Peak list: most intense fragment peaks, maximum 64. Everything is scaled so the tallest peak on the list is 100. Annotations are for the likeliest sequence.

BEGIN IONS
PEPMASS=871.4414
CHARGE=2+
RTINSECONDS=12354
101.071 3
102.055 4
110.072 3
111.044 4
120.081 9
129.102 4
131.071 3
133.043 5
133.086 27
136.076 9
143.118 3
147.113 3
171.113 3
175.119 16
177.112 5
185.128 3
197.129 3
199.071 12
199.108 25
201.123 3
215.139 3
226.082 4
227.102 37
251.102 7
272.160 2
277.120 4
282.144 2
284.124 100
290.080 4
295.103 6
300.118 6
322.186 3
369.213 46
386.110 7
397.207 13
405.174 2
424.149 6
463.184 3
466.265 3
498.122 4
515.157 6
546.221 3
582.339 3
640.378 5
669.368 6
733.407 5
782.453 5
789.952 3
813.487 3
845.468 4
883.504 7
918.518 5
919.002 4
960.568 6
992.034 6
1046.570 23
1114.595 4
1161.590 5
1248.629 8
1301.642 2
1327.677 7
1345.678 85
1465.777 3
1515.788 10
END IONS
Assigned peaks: y1 at 175.119, y2 at 322.186, y4 at 582.339, y5 at 669.368, y6 at 782.453, y7 at 883.504, y8 at 1046.570, y9 at 1161.590, y10 at 1248.629, y11 at 1345.678, y13 at 1515.788, b2 at 227.102, b3 at 284.124, b4 at 397.207, y11-H2O at 1327.677, a2 at 199.108, a4 at 369.213, int(GL-CO) at 143.118, int(GL) at 171.113, int(TI-H2O) at 197.129, int(IS) at 201.123, int(TI) at 215.139, int(PSD) at 300.118, int(PSDY) at 463.184, Imm-E at 102.055, Imm-F at 120.081, Imm-Y at 136.076
Interpretation: PEGLPSDYTISFLFR
Estimated probability: 0.99
Chemical formula: C82H120N18O24
Residues whose order the peaks leave open: P1-E2, F12-L13

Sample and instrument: The biological source of the sample is Homo sapiens. Conditions of this sample: material: breast tumour tissue (FFPE) spiked with super-SILAC mix. Which fragmentation method? HCD.